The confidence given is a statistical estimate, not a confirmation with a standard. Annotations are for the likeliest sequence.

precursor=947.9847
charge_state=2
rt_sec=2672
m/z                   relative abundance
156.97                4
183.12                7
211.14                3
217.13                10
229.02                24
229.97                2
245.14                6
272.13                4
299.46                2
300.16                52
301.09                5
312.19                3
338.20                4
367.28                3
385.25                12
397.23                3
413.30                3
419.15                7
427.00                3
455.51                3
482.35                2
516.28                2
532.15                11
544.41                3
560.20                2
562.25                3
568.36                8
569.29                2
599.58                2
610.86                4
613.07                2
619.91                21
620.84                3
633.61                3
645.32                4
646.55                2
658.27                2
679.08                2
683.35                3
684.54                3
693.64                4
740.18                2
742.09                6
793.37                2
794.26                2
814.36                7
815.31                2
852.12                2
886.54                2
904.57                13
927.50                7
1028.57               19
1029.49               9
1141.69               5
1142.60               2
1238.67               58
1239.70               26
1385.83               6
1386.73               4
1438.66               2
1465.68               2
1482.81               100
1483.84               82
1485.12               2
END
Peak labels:
- 338.20: y2 +YR
- 568.36: y4 +TE
- 683.35: y5 +D
- 814.36: y6 +M
- 927.50: y7 +L
- 1028.57: y8 +T
- 1141.69: y9 +I
- 1238.67: y10 +P
- 619.91: y10++
- 1385.83: y11 +F
- 693.64: y11++
- 1482.81: y12 +P
- 742.09: y12++
- 229.02: b2 +LD
- 300.16: b3 +A
- 413.30: b4 +I
- 610.86: y10-H2O++
- 211.14: b2-H2O
- 272.13: a3
- 385.25: a4
- 482.35: a5
- 569.29: y4 iso1
- 815.31: y6 iso1
- 1029.49: y8 iso1
- 1142.60: y9 iso1
- 1239.70: y10 iso1
- 1386.73: y11 iso1
- 1483.84: y12 iso1
Putative IDs: {"LDAIPFPITLMDTEYR": 0.99}
Mods: none
Molecular formula: C87H135N19O26S
Cleavages seen: 12 of 15
Measured neutral mass: 1893.955 Da
Order not fixed by the main ion series: L1-D2, T13-E14, Y15-R16

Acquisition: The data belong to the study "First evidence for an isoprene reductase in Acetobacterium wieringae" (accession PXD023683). Experimental condition: organism: enrichment culture (Acetobacterium wieringae and Comamonas sp.); material: cells; medium: H2/bicarbonate minimal medium; treatment: no isoprene; time: 10 days. Cleavage enzyme: trypsin. The fragmentation method was HCD, and the measurements were made on Orbitrap Fusion Lumos. The fragment scans are low resolution (about ±0.5 m/z).